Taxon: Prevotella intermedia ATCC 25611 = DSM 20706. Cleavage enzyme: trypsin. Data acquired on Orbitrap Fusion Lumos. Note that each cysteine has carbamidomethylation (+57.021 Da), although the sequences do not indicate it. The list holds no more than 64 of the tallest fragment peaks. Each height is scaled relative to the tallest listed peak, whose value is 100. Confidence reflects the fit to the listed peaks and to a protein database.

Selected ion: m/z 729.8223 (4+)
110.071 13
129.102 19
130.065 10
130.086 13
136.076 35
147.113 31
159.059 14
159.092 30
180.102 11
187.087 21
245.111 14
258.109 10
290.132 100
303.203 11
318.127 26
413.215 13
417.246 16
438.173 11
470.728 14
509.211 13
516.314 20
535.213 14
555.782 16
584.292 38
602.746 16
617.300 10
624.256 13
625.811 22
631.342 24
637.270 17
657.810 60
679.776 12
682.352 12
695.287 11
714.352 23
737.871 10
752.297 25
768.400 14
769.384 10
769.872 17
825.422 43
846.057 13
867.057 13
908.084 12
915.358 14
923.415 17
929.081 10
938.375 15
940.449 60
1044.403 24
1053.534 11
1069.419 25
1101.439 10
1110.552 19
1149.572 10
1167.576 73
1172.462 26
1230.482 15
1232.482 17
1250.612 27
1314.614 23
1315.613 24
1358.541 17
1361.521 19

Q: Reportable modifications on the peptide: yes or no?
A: Yes: oxidation on M14.

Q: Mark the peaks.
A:
y1: 147.113
y3: 303.203
y4: 417.246
y5: 516.314
y6: 631.342
y7: 768.400
y8: 825.422
y8^2: 413.215
y9: 940.449
y9^2: 470.728
y10: 1053.534
y11: 1110.552
y11^2: 555.782
y12: 1167.576
y12^2: 584.292
y13: 1314.614
y13^2: 657.810
y14^2: 714.352
y24^3: 867.057
y25^3: 929.081
b2: 318.127
b9: 1069.419
b9^2: 535.213
b10: 1232.482
b11: 1361.521
y1-H2O: 129.102
y1-NH3: 130.086
y9-NH3: 923.415
y12-H2O: 1149.572
y13-CH4SO: 1250.612
y13-CH4SO^2: 625.811
y14-CH4SO^2: 682.352
y15-NH3^2: 769.872
a2: 290.132
internal EQ: 258.109
internal DNAH: 438.173
Imm-H: 110.071
Imm-Y: 136.076
Imm-W: 159.092
y13 iso1: 1315.613

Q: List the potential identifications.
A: MWDNAHAQDYEQIM(ox)GGIDGHDVNGVK (near certain, 99%)

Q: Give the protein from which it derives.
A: DUF2723 domain-containing protein (CLI71_05220, A0A2A6EG61), residues 459 to 484.

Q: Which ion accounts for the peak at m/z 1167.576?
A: Ion y12 is the peak at m/z 1167.576: the last 12 residues (GGIDGHDVNGVK), charge 1+.

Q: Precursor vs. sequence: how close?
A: The error is -0.1 ppm relative to the theoretical m/z of 729.8223.

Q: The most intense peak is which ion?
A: The peak at m/z 290.132 is a2: the first 2 residues (MW), charge 1+, minus CO.